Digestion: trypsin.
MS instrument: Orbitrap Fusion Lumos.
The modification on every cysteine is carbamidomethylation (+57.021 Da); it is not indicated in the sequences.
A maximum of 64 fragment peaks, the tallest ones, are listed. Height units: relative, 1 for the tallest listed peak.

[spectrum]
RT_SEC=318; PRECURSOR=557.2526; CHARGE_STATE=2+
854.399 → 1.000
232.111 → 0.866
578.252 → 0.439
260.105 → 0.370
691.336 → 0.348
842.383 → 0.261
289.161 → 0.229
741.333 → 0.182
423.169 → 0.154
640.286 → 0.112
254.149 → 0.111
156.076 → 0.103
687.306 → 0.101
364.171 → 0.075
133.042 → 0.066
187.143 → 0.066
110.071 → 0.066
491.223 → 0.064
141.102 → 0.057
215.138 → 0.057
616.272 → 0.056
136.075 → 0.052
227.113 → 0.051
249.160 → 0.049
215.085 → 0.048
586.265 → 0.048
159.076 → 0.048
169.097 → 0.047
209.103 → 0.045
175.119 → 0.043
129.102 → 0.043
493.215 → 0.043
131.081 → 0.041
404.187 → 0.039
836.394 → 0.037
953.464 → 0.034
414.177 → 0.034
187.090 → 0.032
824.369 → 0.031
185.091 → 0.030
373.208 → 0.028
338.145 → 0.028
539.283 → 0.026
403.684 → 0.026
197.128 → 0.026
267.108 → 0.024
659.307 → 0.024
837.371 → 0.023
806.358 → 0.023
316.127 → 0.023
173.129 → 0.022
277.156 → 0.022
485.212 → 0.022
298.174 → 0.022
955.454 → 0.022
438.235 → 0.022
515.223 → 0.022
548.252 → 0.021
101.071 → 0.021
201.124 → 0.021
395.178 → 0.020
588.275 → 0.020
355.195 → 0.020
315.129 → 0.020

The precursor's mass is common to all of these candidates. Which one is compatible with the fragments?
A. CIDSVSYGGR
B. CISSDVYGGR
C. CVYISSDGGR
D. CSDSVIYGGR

Answer: C, CVYISSDGGR. b and y ions matched to peaks: 3 for A, 3 for B, 10 for C and 3 for D.

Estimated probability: 99%
Fragment annotation: 133.04 a1 | 136.08 imm(Y) | 173.13 int. IS-CO | 175.12 y1 | 201.12 int. IS | 232.11 a2 | 249.16 int. YI-CO | 260.11 b2 | 277.16 int. YI | 289.16 y3 | 395.18 a3 | 404.19 y4 | 423.17 b3 | 491.22 y5 | 548.25 precursor-H2O++ | 578.25 y6 | 691.34 y7 | 836.39 y8-H2O | 837.37 y8-NH3 | 854.40 y8 | 953.46 y9